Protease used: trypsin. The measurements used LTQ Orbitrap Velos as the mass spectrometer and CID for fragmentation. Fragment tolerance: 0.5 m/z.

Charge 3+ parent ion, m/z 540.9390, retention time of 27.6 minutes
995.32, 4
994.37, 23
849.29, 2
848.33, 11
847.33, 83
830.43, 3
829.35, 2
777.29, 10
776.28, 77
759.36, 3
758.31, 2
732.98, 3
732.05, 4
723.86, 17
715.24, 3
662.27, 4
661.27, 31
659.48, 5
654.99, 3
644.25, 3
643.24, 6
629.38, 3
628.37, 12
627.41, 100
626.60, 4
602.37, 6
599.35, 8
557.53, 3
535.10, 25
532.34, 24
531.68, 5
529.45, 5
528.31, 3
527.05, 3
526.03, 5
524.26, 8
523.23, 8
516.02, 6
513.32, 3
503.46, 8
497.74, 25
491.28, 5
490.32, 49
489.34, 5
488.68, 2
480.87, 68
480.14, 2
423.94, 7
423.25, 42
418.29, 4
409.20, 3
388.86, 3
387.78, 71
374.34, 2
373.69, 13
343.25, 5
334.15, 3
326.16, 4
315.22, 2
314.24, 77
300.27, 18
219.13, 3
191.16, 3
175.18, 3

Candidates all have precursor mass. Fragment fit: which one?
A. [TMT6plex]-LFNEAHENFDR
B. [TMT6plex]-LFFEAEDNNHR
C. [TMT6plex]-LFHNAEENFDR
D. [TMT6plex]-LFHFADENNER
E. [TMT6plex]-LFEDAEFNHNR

Option D: [TMT6plex]-LFHFADENNER.

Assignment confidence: high, 99%
Peak assignments:
175.18,y1
418.29,y3
532.34,y4
661.27,y5
776.28,y6
847.33,y7
994.37,y8
497.74,y8^2+
343.25,b1
490.32,b2
627.41,b3
314.24,b3^2+
387.78,b4^2+
423.25,b5^2+
480.87,b6^2+
602.37,b8^2+
659.48,b9^2+
723.86,b10^2+
643.24,y5-H2O
758.31,y6-H2O
829.35,y7-H2O
599.35,a3
535.10,precursor-H2O^3+
491.28,b2 isotope
628.37,b3 isotope
662.27,y5 isotope
777.29,y6 isotope
848.33,y7 isotope
995.32,y8 isotope